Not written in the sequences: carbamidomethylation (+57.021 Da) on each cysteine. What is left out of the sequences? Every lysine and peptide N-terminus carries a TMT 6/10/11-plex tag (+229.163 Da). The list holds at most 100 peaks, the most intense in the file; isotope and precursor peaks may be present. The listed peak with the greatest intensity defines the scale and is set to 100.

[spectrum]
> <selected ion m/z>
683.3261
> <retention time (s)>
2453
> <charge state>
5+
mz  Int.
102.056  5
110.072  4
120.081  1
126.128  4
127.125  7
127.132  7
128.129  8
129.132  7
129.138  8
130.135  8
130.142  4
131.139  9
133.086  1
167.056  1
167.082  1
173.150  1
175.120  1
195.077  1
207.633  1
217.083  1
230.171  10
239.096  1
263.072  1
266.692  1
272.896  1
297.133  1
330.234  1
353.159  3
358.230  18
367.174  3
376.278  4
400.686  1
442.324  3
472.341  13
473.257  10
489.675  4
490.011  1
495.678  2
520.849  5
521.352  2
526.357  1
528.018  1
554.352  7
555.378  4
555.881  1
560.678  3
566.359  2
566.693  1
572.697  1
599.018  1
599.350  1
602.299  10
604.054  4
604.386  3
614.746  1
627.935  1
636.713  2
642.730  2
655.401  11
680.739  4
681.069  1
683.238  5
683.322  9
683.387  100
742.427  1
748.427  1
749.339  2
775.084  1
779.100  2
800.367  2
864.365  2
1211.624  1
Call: QDEM[Oxidation]DES[Phospho]DDDLDDKPS[Phospho]PIKK
Conf.: confident
Also possible: n/a
Modifications: oxidation on M4, phosphorylation on S7 and phosphorylation on S16
Chemical formula: C126[13C]16H232N28[15N]4O57P2S
Share of listed intensity explained: 42%
Protein: Arf-GAP with SH3 domain, ANK repeat and PH domain-containing protein 1 (Asap1, Q9QWY8)
Protein positions: 726-745
Organism: Mus musculus
Stretches of unproven order: E6-D10, D13-S16, P17-K19
Annotated peaks: 376.28 y1, 472.34 y4++, 560.68 y8+++, 599.02 y9+++, 636.71 y10+++, 358.23 b1, 473.26 b2, 602.30 b3, 749.34 b4, 864.37 b5, 555.38 y6-H3PO4++, 800.37 b5-CH4SO, 330.23 a1, 263.07 int(M[Oxidation]D), 102.06 E immonium, 230.17 cleaved tag, 126.13 reporter ion, 127.13 reporter ion, 127.13 reporter ion, 128.13 reporter ion, 129.13 reporter ion, 129.14 reporter ion, 130.14 reporter ion, 130.14 reporter ion, 131.14 reporter ion, 555.88 y6-H3PO4++ 13C, 599.35 y9+++ 13C

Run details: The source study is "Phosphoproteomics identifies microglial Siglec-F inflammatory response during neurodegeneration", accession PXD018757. Source organism: Mus musculus. Sample details: method: TMT labelled, phosphopeptide enrichment, LC-MS/MS. Digested with trypsin. Fragmentation was done with HCD.